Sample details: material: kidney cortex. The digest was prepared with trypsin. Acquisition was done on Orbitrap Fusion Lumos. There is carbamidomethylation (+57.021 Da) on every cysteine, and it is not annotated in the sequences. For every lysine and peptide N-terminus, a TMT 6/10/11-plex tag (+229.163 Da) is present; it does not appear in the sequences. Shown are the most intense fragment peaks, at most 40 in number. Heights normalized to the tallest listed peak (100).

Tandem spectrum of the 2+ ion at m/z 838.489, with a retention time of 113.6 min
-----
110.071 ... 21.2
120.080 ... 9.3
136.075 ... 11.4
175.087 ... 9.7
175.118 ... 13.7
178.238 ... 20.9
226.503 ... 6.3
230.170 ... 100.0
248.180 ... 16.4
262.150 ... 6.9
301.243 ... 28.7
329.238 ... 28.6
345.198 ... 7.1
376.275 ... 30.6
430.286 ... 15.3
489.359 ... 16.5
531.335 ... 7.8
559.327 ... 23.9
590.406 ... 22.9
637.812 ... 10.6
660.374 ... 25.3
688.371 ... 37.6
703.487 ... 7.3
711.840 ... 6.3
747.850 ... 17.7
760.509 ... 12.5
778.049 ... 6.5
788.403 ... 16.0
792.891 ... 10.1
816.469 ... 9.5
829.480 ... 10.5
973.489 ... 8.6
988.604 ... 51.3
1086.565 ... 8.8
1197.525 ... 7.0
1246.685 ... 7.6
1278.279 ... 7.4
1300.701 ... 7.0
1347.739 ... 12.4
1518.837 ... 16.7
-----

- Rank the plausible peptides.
  VTEEPMGITLK - 99%

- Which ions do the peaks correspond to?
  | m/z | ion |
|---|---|
| 376.275 | y1 |
| 489.359 | y2 |
| 590.406 | y3 |
| 703.487 | y4 |
| 760.509 | y5 |
| 988.604 | y7 |
| 1246.685 | y9 |
| 1347.739 | y10 |
| 329.238 | b1 |
| 430.286 | b2 |
| 559.327 | b3 |
| 688.371 | b4 |
| 973.489 | b7 |
| 1086.565 | b8 |
| 1300.701 | b10 |
| 301.243 | a1 |
| 531.335 | a3 |
| 660.374 | a4 |
| 829.480 | precursor-H2O++ |
| 230.170 | intact tag |